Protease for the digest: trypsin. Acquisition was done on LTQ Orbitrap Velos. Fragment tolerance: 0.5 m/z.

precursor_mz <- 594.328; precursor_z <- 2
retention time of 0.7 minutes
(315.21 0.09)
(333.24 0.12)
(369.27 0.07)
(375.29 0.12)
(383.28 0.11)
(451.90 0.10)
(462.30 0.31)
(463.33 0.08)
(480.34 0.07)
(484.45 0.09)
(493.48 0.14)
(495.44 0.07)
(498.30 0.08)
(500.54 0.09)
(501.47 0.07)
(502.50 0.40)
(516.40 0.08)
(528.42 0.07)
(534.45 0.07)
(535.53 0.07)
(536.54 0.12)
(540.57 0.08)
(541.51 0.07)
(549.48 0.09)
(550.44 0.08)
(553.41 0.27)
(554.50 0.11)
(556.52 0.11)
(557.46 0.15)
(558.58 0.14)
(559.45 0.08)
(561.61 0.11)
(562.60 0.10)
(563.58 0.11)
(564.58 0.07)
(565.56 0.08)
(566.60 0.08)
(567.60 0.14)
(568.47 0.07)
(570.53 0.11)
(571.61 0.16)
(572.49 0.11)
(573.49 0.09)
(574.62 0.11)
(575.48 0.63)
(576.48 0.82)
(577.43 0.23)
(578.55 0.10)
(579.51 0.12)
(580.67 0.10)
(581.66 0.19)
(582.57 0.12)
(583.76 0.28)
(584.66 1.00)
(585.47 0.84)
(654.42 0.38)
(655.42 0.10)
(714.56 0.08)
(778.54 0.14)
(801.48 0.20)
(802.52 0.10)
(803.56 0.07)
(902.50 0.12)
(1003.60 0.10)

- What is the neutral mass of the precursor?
  1186.641 Da, obtained as 2 × (m/z − 1.00728).

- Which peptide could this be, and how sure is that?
  ALTTFTGLAHR [high, 99%]

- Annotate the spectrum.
    383.28 y3
  553.41 y5
  654.42 y6
  801.48 y7
  902.50 y8
  451.90 y8^2
  1003.60 y9
  502.50 y9^2
  534.45 b5
  369.27 b4-H2O
  516.40 b5-H2O
  554.50 y5 13C
  655.42 y6 13C
  802.52 y7 13C

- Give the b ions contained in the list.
  b5.

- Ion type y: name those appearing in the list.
  y3, y5, y6, y7, y8 and y9.